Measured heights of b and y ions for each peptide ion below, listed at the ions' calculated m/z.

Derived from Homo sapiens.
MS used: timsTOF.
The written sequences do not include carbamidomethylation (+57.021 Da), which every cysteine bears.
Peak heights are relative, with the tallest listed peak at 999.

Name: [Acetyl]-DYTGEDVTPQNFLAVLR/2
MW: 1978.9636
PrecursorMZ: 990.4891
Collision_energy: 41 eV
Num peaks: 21
288.203 454 y2
321.108 593 b2
387.271 564 y3
422.156 497 b3
458.309 378 y4
479.177 167 b4
571.393 249 y5
608.220 315 b5
718.461 478 y6
723.247 841 b6
822.315 282 b7
832.504 225 y7
923.363 268 b8
960.562 311 y8
1020.416 210 b9
1057.615 970 y9
1158.663 999 y10
1257.731 368 y11
1372.758 368 y12
1501.801 239 y13
1558.822 196 y14

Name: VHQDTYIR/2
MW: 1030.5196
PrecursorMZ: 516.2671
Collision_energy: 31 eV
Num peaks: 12
237.135 260 b2
288.203 89 y2
365.193 219 b3
451.266 113 y3
480.220 52 b4
552.314 108 y4
581.268 52 b5
667.341 275 y5
744.331 44 b6
795.400 999 y6
857.415 49 b7
932.458 65 y7

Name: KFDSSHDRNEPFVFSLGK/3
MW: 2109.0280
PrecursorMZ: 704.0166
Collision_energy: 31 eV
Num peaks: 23
317.218 612 y3
391.198 612 b3
404.250 637 y4
447.758 904 y8(2+)
487.228 431 b8(2+)
551.319 542 y5
569.301 861 y10(2+)
608.771 999 b10(2+)
647.351 740 y11(2+)
650.387 542 y6
702.321 508 b6
704.865 758 y12(2+)
730.831 732 b12(2+)
780.365 956 b13(2+)
816.910 448 y14(2+)
853.900 500 b14(2+)
860.426 577 y15(2+)
894.508 344 y8
897.416 861 b15(2+)
917.940 448 y16(2+)
953.958 861 b16(2+)
991.474 267 y17(2+)
1216.534 293 b10

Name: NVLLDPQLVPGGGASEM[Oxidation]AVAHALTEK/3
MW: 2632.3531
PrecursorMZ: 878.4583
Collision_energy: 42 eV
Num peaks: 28
214.119 619 b2
327.203 917 b3
377.203 371 y3
440.287 586 b4
490.287 339 y4
543.784 394 y10(2+)
555.314 518 b5
561.324 280 y5
608.306 458 y11(2+)
652.366 371 b6
698.383 738 y6
769.420 325 y7
780.425 197 b7
821.399 999 y17(2+)
868.489 192 y8
870.933 614 y18(2+)
893.509 289 b8
927.475 298 y19(2+)
991.504 124 y20(2+)
992.578 229 b9
1040.031 674 y21(2+)
1097.544 559 y22(2+)
1154.086 335 y23(2+)
1203.673 284 b12
1210.628 316 y24(2+)
1302.636 142 y12
1373.673 339 y13
1641.790 211 y17

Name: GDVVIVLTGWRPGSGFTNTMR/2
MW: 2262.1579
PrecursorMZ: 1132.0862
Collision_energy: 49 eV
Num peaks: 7
272.124 430 b3
371.193 902 b4
484.277 999 b5
583.345 677 b6
797.477 881 b8
1067.494 333 y10
1409.674 580 y12

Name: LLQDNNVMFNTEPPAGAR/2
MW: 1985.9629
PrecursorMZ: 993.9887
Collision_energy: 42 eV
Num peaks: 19
227.175 320 b2
246.156 311 y2
303.178 170 y3
470.261 602 b4
568.320 999 y6
584.304 194 b5
697.363 255 y7
698.347 243 b6
797.415 429 b7
798.410 230 y8
912.453 392 y9
928.456 186 b8
1059.522 162 y10
1075.524 396 b9
1189.567 303 b10
1190.562 133 y11
1289.631 125 y12
1290.615 109 b11
1419.657 202 b12

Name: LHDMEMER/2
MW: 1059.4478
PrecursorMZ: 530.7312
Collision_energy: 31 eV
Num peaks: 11
251.150 278 b2
366.177 90 b3
435.202 69 y3
497.218 124 b4
564.245 247 y4
626.260 96 b5
695.285 351 y5
757.301 43 b6
810.312 999 y6
886.343 55 b7
947.371 38 y7

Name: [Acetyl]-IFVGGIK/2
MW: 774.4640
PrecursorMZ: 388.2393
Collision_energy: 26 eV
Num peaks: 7
303.170 353 b2
317.218 237 y3
374.240 274 y4
459.260 160 b4
473.308 649 y5
516.282 172 b5
620.377 999 y6

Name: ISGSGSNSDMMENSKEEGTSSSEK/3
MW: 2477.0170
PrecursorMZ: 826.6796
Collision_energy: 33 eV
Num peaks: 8
402.198 698 b5
584.770 999 y11(2+)
695.321 452 y7
938.383 688 y17(2+)
1067.431 528 y20(2+)
1110.947 792 y21(2+)
1139.458 471 y22(2+)
1182.974 792 y23(2+)

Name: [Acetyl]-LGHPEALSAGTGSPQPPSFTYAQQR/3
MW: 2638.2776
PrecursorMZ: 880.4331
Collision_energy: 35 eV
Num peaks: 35
303.178 131 y2
488.248 325 b10(2+)
502.273 188 y4
538.772 265 b11(2+)
549.272 248 y9(2+)
576.278 215 b5
597.799 999 y10(2+)
610.799 203 b13(2+)
659.325 280 b14(2+)
665.337 185 y5
710.354 418 y12(2+)
723.355 185 b15(2+)
753.870 268 y13(2+)
760.399 110 b7
766.384 355 y6
771.881 331 b16(2+)
782.381 116 y14(2+)
820.407 212 b17(2+)
847.431 191 b8
861.416 355 y16(2+)
863.923 343 b18(2+)
918.468 83 b9
940.450 245 y18(2+)
975.489 164 b10
987.981 274 b20(2+)
1069.513 257 b21(2+)
1076.537 188 b11
1097.537 212 y9
1133.559 75 b12
1145.559 257 y22(2+)
1169.061 233 b23(2+)
1194.590 242 y10
1220.591 394 b13
1419.702 116 y12
1445.702 167 b15